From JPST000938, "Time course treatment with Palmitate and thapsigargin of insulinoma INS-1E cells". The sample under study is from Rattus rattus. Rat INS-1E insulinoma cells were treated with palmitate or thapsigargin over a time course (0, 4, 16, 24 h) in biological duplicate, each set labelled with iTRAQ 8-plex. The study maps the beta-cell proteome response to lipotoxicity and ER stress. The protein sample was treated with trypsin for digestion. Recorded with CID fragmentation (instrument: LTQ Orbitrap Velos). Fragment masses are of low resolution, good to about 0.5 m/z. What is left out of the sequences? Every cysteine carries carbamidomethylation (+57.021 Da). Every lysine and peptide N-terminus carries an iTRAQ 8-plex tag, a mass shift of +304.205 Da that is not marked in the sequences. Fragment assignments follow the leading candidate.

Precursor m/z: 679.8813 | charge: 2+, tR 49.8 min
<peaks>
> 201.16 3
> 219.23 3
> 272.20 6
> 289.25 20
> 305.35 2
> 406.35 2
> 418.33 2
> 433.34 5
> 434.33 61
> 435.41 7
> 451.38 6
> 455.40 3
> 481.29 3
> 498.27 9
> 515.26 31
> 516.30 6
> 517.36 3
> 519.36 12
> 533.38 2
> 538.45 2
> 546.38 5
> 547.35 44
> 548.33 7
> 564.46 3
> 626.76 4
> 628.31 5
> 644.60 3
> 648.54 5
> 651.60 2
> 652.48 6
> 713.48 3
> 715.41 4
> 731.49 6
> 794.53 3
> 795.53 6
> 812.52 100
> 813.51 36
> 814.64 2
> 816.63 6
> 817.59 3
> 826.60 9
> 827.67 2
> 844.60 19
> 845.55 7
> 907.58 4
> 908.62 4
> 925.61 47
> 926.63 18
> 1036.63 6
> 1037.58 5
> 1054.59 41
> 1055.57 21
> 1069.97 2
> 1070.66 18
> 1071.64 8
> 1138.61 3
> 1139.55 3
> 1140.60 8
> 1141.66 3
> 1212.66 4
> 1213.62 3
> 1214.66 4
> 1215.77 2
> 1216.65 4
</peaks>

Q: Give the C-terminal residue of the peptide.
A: R, arginine.

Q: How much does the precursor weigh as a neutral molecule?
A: The calculation (m/z − 1.00728) × 2 returns 1357.748 Da.

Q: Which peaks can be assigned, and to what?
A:
- 272.20: y(2)-NH3
- 289.25: y(2)
- 406.35: a(1)
- 418.33: y(3)
- 434.33: b(1)
- 435.41: b(1) isotope
- 498.27: y(4)-NH3
- 515.26: y(4)
- 516.30: y(4) isotope
- 519.36: a(2)
- 547.35: b(2)
- 548.33: b(2) isotope
- 628.31: y(5)
- 644.60: b(3)
- 713.48: b(4)-H2O
- 715.41: y(6)
- 731.49: b(4)
- 794.53: y(7)-H2O
- 795.53: y(7)-NH3
- 812.52: y(7)
- 813.51: y(7) isotope
- 826.60: b(5)-H2O
- 827.67: b(5)-H2O isotope
- 844.60: b(5)
- 845.55: b(5) isotope
- 907.58: y(8)-H2O
- 908.62: y(8)-NH3
- 925.61: y(8)
- 926.63: y(8) isotope
- 1070.66: b(7)
- 1071.64: b(7) isotope

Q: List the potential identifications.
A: ELPSIPENR
Certainty: confident

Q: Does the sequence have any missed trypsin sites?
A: No site was missed.

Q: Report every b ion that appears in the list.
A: b1, b2, b3, b4, b5 and b7.

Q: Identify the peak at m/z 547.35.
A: At m/z 547.35: b(2), corresponding to the first 2 residues (EL), charge 1+.